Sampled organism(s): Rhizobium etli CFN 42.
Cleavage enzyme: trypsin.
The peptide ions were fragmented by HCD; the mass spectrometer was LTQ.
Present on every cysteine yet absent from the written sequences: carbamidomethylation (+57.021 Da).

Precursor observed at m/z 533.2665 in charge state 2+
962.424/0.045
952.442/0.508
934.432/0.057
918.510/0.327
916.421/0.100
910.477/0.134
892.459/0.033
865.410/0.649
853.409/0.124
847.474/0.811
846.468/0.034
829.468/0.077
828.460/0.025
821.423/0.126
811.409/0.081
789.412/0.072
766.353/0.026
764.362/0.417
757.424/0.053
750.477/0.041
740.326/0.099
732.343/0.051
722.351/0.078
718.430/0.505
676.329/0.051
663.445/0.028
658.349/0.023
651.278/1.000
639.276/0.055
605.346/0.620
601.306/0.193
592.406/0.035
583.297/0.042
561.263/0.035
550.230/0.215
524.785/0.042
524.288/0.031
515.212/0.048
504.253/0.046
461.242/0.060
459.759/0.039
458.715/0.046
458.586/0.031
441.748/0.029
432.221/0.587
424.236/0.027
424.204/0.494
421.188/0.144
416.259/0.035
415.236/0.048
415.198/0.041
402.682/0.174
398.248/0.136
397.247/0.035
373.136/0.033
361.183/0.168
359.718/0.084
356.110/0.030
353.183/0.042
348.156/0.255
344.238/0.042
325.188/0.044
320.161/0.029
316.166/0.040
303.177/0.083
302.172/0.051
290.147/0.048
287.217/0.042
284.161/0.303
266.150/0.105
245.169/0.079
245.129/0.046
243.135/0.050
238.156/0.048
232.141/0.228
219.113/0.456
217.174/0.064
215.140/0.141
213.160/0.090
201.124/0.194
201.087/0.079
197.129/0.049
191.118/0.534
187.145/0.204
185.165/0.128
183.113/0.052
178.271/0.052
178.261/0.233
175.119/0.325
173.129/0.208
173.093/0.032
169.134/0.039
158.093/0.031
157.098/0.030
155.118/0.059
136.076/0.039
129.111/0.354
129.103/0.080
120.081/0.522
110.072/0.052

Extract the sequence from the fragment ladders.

The neutral mass is 1064.518 Da for the 2+ precursor at m/z 533.2665.

y ladder, starting at 19.018 for water plus a proton, read from the C-terminus:
y1 175.119: +156.101 = R
y2 290.147: +115.028 = D
y3 421.188: +131.041 = M
y4 550.230: +129.042 = E
y5 651.278: +101.048 = T
y6 764.362: +113.084 = L/I
y7 865.410: +101.048 = T
y8 952.442: +87.032 = S
MH+ - last y ion: 113.08 = L/I

Start at 1.007 (a proton) and follow the b series from the N-terminus:
b2 201.124: +200.117 = a gap that fits L/I + S, or T + V (order open)
b3 302.172: +101.048 = T

Result: LSTLTEMDR, 1064.517 Da (calculated). Note that the steps do not separate L from I.

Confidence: 0.99
Peak annotations: y1 = 175.119 | y2 = 290.147 | y3 = 421.188 | y4 = 550.230 | y5 = 651.278 | y6 = 764.362 | y7 = 865.410 | y8 = 952.442 | b2 = 201.124 | b3 = 302.172 | y1-NH3 = 158.093 | y7-H2O++ = 424.204 | y8-H2O = 934.432 | b2-H2O = 183.113 | b3-H2O = 284.161 | b4-H2O = 397.247 | a2 = 173.129